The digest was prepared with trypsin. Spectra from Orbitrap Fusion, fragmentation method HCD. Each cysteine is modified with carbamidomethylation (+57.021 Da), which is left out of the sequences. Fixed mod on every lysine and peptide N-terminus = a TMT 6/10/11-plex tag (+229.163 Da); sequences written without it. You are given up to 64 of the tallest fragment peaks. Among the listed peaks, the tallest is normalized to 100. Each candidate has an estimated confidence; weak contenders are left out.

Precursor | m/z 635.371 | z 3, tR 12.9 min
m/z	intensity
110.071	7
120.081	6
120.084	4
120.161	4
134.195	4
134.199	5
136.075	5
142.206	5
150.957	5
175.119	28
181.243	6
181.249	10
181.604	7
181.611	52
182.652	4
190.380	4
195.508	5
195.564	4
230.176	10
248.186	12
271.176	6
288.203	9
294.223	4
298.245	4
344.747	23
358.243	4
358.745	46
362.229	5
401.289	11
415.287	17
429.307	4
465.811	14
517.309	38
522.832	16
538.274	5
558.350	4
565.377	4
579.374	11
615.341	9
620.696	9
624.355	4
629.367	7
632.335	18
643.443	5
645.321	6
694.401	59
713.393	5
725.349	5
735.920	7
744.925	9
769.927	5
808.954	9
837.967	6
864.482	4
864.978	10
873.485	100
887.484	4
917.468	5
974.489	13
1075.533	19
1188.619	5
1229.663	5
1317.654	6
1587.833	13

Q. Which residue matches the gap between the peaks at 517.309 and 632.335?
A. Observed 115.026, residue mass 115.027, matched to aspartate (D).

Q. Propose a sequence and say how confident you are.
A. KEITGGLDDTQLR
Match confidence: 0.99
Alternatives: none

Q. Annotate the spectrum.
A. 175.119: y1 +R | 288.203: y2 +L | 517.309: y4 +TQ | 632.335: y5 +D | 917.468: y8 +GLD | 974.489: y9 +G | 1075.533: y10 +T | 538.274: y10²⁺ | 1188.619: y11 +I | 1317.654: y12 +E | 294.223: b1²⁺ +K | 358.745: b2²⁺ +E | 415.287: b3²⁺ +I | 465.811: b4²⁺ +T | 522.832: b6²⁺ +GG | 579.374: b7²⁺ +L | 694.401: b9²⁺ +DD | 744.925: b10²⁺ +T | 808.954: b11²⁺ +Q | 271.176: y2-NH3 | 735.920: b10-H2O²⁺ | 629.367: p-H2O³⁺